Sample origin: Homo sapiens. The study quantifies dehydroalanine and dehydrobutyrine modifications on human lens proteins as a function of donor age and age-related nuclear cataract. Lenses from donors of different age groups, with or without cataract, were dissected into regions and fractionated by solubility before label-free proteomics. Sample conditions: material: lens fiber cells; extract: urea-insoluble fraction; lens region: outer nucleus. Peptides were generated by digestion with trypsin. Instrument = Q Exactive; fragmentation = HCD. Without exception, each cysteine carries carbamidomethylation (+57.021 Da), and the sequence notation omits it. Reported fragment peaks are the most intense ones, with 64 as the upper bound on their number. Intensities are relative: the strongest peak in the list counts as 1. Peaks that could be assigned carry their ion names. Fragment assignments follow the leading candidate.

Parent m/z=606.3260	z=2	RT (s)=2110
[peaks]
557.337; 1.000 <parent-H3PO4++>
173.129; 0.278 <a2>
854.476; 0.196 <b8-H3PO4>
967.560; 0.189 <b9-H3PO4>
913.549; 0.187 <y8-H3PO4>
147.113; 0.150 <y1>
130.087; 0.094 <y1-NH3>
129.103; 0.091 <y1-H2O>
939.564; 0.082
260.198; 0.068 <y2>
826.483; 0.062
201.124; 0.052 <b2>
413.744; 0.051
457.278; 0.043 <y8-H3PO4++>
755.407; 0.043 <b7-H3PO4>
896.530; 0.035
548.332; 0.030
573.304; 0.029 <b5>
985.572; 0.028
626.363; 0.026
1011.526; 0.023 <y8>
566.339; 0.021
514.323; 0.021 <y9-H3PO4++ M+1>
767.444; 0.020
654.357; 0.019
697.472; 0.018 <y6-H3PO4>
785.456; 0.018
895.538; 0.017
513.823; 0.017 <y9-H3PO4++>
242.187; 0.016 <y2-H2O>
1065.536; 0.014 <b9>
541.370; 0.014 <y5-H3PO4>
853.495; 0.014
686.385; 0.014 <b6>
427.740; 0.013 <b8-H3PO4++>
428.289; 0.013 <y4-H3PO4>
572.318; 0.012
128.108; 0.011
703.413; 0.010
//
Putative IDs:
* SISERLS[Phospho]VLK - 99%
Modifications: phosphorylation on S7
Formula: C49H91N14O19P
Monoisotopic mass: 1210.6323 Da
Mass error: +4.3 ppm
Share of listed intensity explained: 85%